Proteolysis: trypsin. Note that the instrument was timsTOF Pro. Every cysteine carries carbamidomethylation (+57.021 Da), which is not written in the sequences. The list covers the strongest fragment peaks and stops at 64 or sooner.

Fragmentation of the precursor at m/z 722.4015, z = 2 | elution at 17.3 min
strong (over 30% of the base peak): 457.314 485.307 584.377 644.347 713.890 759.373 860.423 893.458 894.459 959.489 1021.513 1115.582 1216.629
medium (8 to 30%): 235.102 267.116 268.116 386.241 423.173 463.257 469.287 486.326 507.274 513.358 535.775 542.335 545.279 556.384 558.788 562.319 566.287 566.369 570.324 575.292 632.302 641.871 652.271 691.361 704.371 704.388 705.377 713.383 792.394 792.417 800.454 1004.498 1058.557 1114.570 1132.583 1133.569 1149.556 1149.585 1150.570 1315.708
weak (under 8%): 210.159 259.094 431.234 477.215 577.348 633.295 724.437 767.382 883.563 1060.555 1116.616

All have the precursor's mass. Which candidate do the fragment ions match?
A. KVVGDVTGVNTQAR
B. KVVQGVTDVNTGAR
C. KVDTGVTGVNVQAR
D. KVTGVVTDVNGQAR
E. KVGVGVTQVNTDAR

D
Matched b and y ions stand at 3 for A, 2 for B, 2 for C, 14 for D and 3 for E.

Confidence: almost certain
Assigned peaks: y4 = 431.234, y5 = 545.279, y6 = 644.347, y7 = 759.373, y8 = 860.423, y9 = 959.489, y10 = 1058.557, y11 = 1115.582, y12 = 1216.629, y13 = 1315.708, b4 = 386.241, b5 = 485.307, b6 = 584.377, b8 = 800.454, b2-H2O = 210.159, b6-H2O = 566.369, a5 = 457.314, a6 = 556.384, parent-NH3²⁺ = 713.890